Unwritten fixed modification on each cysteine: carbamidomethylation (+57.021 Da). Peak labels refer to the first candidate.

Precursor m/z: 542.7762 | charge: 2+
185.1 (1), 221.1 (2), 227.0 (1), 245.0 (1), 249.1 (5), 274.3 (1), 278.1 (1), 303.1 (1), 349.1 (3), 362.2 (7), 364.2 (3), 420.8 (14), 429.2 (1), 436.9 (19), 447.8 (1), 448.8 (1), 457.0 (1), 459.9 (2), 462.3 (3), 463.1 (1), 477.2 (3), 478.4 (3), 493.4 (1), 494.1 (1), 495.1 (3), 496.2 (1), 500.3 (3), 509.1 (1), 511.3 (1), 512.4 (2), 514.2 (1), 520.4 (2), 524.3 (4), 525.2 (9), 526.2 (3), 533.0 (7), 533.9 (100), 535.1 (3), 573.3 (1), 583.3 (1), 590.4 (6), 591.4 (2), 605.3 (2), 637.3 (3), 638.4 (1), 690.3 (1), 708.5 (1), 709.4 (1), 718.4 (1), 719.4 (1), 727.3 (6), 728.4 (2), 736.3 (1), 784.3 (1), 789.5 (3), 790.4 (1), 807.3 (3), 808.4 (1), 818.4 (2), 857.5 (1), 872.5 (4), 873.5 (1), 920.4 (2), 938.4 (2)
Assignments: y3+ = 349.1; y4+ = 462.3; y5+ = 590.4; y6+ = 727.3; y6++ = 364.2; y7++ = 420.8; y8++ = 478.4; b4+ = 495.1; b7+ = 807.3; b4-H2O+ = 477.2; b5-H2O+ = 605.3; b7-H2O+ = 789.5; prec-H2O++ = 533.9; b4+ M+1 = 496.2; y5+ M+1 = 591.4; y6+ M+1 = 728.4; b7+ M+1 = 808.4
Top candidate: EDIHQLAMK
P(correct): 99%
Calculated monoisotopic mass: 1083.5383 Da
Explained intensity: 58%
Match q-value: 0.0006
Source protein: DUF47 domain-containing protein (HNR31_002399, A0A7V9Z7X2)
Species: Thermaerobacillus caldiproteolyticus
Residues the ladder does not order: M8-K9

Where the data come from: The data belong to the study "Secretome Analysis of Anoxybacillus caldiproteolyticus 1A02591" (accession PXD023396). Species of origin: Thermaerobacillus caldiproteolyticus. The protein sample was treated with trypsin for digestion. Spectra were recorded on LTQ Orbitrap Elite using CID fragmentation. Fragment m/z values are accurate only to about 0.5.